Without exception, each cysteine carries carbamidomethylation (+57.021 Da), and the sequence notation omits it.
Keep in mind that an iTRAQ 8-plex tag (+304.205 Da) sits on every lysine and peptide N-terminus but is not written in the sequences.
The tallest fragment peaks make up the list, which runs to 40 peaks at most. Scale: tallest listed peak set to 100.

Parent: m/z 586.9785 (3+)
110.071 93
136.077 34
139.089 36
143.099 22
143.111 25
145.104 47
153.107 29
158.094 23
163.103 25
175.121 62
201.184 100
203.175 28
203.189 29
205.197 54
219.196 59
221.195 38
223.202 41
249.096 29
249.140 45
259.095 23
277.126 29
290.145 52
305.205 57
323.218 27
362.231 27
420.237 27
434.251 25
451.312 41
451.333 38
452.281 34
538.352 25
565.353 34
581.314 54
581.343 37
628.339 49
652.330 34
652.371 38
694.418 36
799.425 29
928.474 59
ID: FEAFEHENK (firm)
Modifications: only the fixed ones; Mass error: -3.5 ppm; From protein: Vacuolar protein sorting-associated protein 29 (VPS29, A0ABI8AEP5); Position in protein: 144-152; Order taken from the database: H6-E7
Fragment assignments:
110.071 93 immonium H
136.077 34 ?
139.089 36 ?
143.099 22 ?
143.111 25 ?
145.104 47 ?
153.107 29 ?
158.094 23 ?
163.103 25 ?
175.121 62 ?
201.184 100 ?
203.175 28 ?
203.189 29 ?
205.197 54 ?
219.196 59 ?
221.195 38 ?
223.202 41 ?
249.096 29 ?
249.140 45 ?
259.095 23 ?
277.126 29 ?
290.145 52 ?
305.205 57 ?
323.218 27 ?
362.231 27 ?
420.237 27 ?
434.251 25 ?
451.312 41 y1
451.333 38 ?
452.281 34 b1
538.352 25 ?
565.353 34 y2
581.314 54 b2
581.343 37 ?
628.339 49 ?
652.330 34 ?
652.371 38 b3
694.418 36 ?
799.425 29 b4
928.474 59 b5

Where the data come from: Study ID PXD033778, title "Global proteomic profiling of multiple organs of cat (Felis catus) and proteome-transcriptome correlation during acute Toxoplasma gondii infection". Origin (species): Felis catus. Sample conditions: time: 7 days post-infection. The digesting enzyme was trypsin. Tandem mass spectra were obtained on TripleTOF 5600.